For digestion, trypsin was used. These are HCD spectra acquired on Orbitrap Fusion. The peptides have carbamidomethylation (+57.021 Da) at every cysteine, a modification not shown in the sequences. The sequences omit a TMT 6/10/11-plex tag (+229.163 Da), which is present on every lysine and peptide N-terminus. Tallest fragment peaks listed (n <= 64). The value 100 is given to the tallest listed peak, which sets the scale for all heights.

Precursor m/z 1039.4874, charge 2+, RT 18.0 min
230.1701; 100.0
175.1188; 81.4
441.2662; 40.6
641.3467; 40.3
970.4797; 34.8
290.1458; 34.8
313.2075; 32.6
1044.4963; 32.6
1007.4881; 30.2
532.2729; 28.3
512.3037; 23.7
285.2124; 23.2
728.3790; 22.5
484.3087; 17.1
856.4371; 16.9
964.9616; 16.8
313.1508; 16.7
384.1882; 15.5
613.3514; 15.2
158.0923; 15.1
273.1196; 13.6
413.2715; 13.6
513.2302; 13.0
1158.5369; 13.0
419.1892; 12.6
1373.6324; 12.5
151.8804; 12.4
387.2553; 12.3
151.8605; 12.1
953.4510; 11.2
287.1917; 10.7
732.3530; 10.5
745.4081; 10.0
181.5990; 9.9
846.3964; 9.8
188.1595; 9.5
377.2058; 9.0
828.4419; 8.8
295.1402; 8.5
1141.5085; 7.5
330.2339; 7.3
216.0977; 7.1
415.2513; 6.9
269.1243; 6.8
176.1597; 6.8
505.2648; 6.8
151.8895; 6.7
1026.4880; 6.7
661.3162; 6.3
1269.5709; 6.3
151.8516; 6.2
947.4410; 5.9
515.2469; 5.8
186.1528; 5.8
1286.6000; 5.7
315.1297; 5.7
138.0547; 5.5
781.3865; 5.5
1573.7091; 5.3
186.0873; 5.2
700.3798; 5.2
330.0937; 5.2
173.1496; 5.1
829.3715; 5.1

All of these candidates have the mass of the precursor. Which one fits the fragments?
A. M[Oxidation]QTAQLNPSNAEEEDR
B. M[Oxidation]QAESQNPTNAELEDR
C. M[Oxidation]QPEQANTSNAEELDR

Selected: B, M[Oxidation]QAESQNPTNAELEDR.

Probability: 0.99
Ion assignments:
| m/z | ion |
|---|---|
| 158.0923 | y1-NH3 |
| 175.1188 | y1 |
| 230.1701 | cleaved tag |
| 273.1196 | y2-NH3 |
| 290.1458 | y2 |
| 295.1402 | int NPT-H2O |
| 313.1508 | int NPT |
| 315.1297 | int NAE |
| 377.2058 | b1 |
| 384.1882 | int PTNA |
| 419.1892 | y3 |
| 441.2662 | b2-CH4SO |
| 505.2648 | b2 |
| 512.3037 | b3-CH4SO |
| 513.2302 | int PTNAE |
| 515.2469 | y4-NH3 |
| 532.2729 | y4 |
| 641.3467 | b4-CH4SO |
| 661.3162 | y5 |
| 728.3790 | b5-CH4SO |
| 732.3530 | y6 |
| 829.3715 | y7-NH3 |
| 846.3964 | y7 |
| 856.4371 | b6-CH4SO |
| 947.4410 | y8 |
| 970.4797 | b7-CH4SO |
| 1007.4881 | precursor-CH4SO^2 |
| 1026.4880 | y9-H2O |
| 1044.4963 | y9 |
| 1141.5085 | y10-NH3 |
| 1158.5369 | y10 |
| 1269.5709 | y11-NH3 |
| 1286.6000 | y11 |
| 1373.6324 | y12 |
| 1573.7091 | y14 |